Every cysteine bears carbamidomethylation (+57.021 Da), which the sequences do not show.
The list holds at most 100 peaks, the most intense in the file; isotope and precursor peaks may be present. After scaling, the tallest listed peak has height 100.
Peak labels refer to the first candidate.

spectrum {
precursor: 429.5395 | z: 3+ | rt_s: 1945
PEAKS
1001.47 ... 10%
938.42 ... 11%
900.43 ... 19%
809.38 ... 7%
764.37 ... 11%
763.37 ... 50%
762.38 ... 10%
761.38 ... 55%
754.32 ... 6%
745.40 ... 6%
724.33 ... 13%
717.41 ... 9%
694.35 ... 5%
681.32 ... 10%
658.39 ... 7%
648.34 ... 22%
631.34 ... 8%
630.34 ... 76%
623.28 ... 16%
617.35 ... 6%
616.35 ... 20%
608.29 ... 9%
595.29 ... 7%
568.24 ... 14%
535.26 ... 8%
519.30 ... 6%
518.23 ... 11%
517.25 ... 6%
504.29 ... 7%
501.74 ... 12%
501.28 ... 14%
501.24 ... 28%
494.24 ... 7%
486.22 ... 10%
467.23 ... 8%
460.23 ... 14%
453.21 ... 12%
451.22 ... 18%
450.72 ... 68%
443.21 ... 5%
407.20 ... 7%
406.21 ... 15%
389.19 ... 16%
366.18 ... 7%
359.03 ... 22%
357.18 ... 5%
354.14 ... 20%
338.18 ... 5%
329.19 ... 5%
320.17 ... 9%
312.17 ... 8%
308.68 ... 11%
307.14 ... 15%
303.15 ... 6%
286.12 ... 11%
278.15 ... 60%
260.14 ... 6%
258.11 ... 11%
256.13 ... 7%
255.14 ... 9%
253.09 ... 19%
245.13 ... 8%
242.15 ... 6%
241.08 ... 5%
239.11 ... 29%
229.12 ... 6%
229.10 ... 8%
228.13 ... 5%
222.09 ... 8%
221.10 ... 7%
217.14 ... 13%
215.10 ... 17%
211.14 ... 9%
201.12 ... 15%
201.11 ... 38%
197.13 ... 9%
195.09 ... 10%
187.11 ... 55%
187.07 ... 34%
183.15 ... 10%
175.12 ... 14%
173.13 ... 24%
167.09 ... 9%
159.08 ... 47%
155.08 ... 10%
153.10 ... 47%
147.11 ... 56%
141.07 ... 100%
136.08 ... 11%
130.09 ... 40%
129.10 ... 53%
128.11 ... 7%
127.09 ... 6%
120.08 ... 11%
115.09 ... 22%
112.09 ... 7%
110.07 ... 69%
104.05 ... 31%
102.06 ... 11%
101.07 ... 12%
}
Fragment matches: y1 +K (147.11) | y2 +M (278.15) | y3 +E (407.20) | y4 +Q (535.26) | y5 +L (648.34) | y6 +D (763.37) | y7 +H (900.43) | y7++ (450.72) | y8 +T (1001.47) | y8++ (501.24) | y10++ +DV (608.29) | b2 +AD (187.07) | y1-H2O (129.10) | y1-NH3 (130.09) | y2-H2O (260.14) | y3-H2O (389.19) | y4-H2O (517.25) | y4-NH3 (518.23) | a2 (159.08) | int(VTH-H2O) (320.17) | int(VTH) (338.18) | int(THD) (354.14) | int(DLQ) (357.18) | int(HDL) (366.18) | int(DVTH) (453.21) | int(THDL) (467.23) | int(DLQE) (486.22) | int(HDLQ) (494.24) | Q immonium (101.07) | E immonium (102.06) | M immonium (104.05) | H immonium (110.07) | y7++ isotope (451.22) | y8++ isotope (501.74) | y6 isotope (764.37)
Possible sequences:
- ADVTHDLQEMK: 99%
Mods: none; Elemental formula: C53H87N15O20S; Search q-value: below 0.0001; Source protein: Solute carrier family 2, facilitated glucose transporter member 1 (SLC2A1, P11166); Neutral mass: 1285.597 Da; Residues whose order the peaks leave open: none

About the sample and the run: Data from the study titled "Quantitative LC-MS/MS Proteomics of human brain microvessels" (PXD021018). The sample derives from Homo sapiens. Sample details: material: brain microvessels; extract: tryptic peptides (FASP). Digestion of the proteins employed trypsin. MS2 spectra: HCD, acquired on Q Exactive HF.